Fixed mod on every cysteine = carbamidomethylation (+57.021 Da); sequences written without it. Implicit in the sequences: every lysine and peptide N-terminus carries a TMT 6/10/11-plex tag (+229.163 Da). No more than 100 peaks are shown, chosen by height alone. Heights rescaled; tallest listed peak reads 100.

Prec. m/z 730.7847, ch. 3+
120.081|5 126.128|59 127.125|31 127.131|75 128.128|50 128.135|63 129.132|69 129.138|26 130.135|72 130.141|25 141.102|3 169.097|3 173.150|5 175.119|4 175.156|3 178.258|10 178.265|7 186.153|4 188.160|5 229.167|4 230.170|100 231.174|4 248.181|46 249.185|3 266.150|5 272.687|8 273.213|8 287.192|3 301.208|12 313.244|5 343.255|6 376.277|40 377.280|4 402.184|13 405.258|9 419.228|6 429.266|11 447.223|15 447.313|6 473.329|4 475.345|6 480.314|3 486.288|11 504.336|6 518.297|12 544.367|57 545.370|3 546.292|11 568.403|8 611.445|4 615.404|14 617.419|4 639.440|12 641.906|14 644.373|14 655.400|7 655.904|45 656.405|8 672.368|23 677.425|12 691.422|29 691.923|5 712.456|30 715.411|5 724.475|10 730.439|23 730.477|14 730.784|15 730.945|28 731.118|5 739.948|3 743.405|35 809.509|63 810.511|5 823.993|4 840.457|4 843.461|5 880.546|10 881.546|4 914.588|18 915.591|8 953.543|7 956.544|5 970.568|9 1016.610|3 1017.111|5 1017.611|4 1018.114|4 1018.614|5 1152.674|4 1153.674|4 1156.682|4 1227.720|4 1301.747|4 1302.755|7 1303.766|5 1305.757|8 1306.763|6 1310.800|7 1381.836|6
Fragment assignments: 376.28 y1 +K | 447.31 y2 +A | 544.37 y3 +P | 272.69 y3(2+) | 615.40 y4 +A | 712.46 y5 +P | 809.51 y6 +P | 405.26 y6(2+) | 880.55 y7 +A | 724.48 y10(2+) +PLK | 301.21 b1 +A | 429.27 b2 +Q | 486.29 b3 +G | 672.37 b4 +W | 743.41 b5 +A | 840.46 b6 +P | 953.54 b7 +L | 1310.80 b8 +K | 655.90 b8(2+) | 1381.84 b9 +A | 691.42 b9(2+) | 739.95 b10(2+) +P | 823.99 b12(2+) +PA | 273.21 a1 | 644.37 a4 | 715.41 a5 | 730.78 precursor(3+) | 141.10 internal AP-CO | 169.10 internal AP | 266.15 internal APP | 568.40 internal PLK | 639.44 internal APLK | 230.17 whole tag | 126.13 reporter ion | 127.13 reporter ion | 127.13 reporter ion | 128.13 reporter ion | 128.14 reporter ion | 129.13 reporter ion | 129.14 reporter ion | 130.14 reporter ion | 130.14 reporter ion | 231.17 whole tag iso1 | 377.28 y1 iso1 | 545.37 y3 iso1 | 656.41 b8(2+) iso1 | 691.92 b9(2+) iso1 | 731.12 precursor(3+) iso1 | 810.51 y6 iso1 | 881.55 y7 iso1
Hits:
* AQGWAPLKAPPAPAK 99%
Modified residues: only the fixed ones; Chemical formula: C95[13C]12H171N22[15N]3O23; Mass error: +1.3 ppm; Backbone bonds with an ion: 14 of 14; Protein match: Copine-1 (LOC100756430, A0A9J7H1G1); Location: 1441-1455; Taxon: Cricetulus griseus; Observed mass: 2189.332 Da; Order not fixed by the main ion series: none

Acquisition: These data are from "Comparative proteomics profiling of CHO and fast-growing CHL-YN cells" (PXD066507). The sample derives from Cricetulus griseus. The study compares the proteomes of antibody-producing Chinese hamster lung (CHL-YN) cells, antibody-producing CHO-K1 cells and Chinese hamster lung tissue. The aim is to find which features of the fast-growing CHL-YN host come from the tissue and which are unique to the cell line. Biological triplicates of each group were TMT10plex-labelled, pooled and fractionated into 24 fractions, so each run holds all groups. Recorded for this sample: tmt channels: CHO-K1-IgG cells, CHL-YN-IgG cells, lung tissue (triplicates); fraction: 24. The digest was prepared with trypsin. Setup: Orbitrap Fusion Lumos, HCD.